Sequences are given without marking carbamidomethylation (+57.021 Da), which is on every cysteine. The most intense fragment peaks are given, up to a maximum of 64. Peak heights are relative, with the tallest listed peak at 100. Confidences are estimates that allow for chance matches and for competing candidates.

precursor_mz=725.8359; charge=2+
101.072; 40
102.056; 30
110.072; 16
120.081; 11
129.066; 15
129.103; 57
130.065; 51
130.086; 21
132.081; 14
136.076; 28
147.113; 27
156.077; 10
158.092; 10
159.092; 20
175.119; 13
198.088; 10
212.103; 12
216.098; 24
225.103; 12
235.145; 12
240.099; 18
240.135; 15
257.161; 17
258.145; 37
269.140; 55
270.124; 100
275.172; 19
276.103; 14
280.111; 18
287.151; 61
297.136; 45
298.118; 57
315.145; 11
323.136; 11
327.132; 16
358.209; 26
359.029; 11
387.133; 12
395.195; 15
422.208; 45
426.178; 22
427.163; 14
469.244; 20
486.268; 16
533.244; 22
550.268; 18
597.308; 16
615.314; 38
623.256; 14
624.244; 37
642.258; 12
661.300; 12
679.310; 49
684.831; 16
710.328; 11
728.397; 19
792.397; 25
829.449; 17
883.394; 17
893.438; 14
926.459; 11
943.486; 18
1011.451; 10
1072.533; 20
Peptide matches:
- QWENTIEQM[Oxidation]QK | almost certain, 99%
Mods: oxidation on M9
Molecular formula: C61H95N17O22S
Monoisotopic mass: 1449.6558 Da
Error: +1.0 ppm
Share of listed intensity explained: 57%
Protein: Coiled-coil domain-containing protein 39 (CCDC39, Q9UFE4)
Taxon: Homo sapiens
Precursor neutral mass: 1449.657 Da
Explained peaks: 287.15 (a2+), 298.12 (b2-NH3+), 129.10 (y1-H2O+), 679.31 (y5+), 297.14 (b2-H2O+), 422.21 (y3+), 101.07 (a1+), 615.31 (y5-CH4SO+), 258.15 (y2-NH3+), 102.06 (Imm-E), 147.11 (y1+), 358.21 (y3-CH4SO+), 792.40 (y6+), 533.24 (y4-NH3+), 426.18 (b3-H2O+), 130.09 (y1-NH3+), 1072.53 (y9-CH4SO+), 159.09 (Imm-W), 275.17 (y2+), 728.40 (y6-CH4SO+), 550.27 (y4+), 943.49 (y8-CH4SO+), 257.16 (y2-H2O+), 883.39 (b7-H2O+), 829.45 (y7-CH4SO+), 486.27 (y4-CH4SO+), 427.16 (b3-NH3+), 893.44 (y7+), 642.26 (b5-NH3+), 661.30 (y5-H2O+), 315.15 (b2+), 1011.45 (b8-H2O+)

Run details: Species: Homo sapiens. The sample: material: ejaculated spermatozoa. Cleaved with trypsin. Which fragmentation method? HCD.